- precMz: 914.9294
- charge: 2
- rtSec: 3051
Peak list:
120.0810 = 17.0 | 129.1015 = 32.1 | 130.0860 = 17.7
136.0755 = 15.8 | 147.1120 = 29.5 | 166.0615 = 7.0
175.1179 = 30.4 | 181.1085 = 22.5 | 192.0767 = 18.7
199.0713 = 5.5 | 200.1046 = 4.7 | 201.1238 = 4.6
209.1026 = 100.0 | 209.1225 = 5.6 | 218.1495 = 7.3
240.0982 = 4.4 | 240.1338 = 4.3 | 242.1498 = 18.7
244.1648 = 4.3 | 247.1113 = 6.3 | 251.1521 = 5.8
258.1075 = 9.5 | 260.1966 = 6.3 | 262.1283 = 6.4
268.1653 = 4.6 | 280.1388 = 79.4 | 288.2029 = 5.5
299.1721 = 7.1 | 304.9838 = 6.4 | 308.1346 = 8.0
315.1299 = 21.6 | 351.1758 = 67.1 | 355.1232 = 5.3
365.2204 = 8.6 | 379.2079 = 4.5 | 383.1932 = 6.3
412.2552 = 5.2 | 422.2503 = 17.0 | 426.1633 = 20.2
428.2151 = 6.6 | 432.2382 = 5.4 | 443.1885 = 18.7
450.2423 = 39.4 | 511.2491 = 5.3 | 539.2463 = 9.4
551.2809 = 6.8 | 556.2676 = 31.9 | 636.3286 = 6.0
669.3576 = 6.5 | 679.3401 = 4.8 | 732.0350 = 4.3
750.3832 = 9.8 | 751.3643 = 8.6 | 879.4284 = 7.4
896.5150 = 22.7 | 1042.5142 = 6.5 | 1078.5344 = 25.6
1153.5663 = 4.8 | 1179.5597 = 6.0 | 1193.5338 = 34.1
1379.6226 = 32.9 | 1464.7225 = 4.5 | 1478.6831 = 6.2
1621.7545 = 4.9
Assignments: y1 = 147.11, y2 = 218.15, y3 = 365.22, y5 = 551.28, y6 = 679.34, y7 = 750.38, y8 = 879.43, y10 = 1078.53, y11 = 1193.53, y12 = 1379.62, y13 = 1478.68, b2 = 209.10, b3 = 280.14, b4 = 351.18, b5 = 450.24, b6 = 636.33, b7 = 751.36, y1-18 = 129.10, y1-17 = 130.09, y2-17 = 201.12, b3-18 = 262.13, b5-18 = 432.24, a2 = 181.11, a5 = 422.25, internal AQ = 200.10, internal QE-18 = 240.10, internal AAV = 242.15, internal QE = 258.11, internal N(+0.98)AQ = 315.13, internal HAAV = 379.21, imm. F = 120.08
What it could be:
- AHAAVWN(+0.98)AQEAQADFAK [95%]
PTMs: deamidation on N7; Chemical formula: C81H117N23O26; Matched intensity: 68%; Protein's organism: Mus musculus; Order taken from the database: A1-H2, A8-Q9, A13-D14

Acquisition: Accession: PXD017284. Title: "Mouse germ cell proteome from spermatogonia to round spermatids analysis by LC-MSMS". The sample was taken from Mus musculus. Sample details: material: male germ cells; fraction: fraction 1. Protease: trypsin. Instrument and fragmentation method: Q Exactive HF, HCD.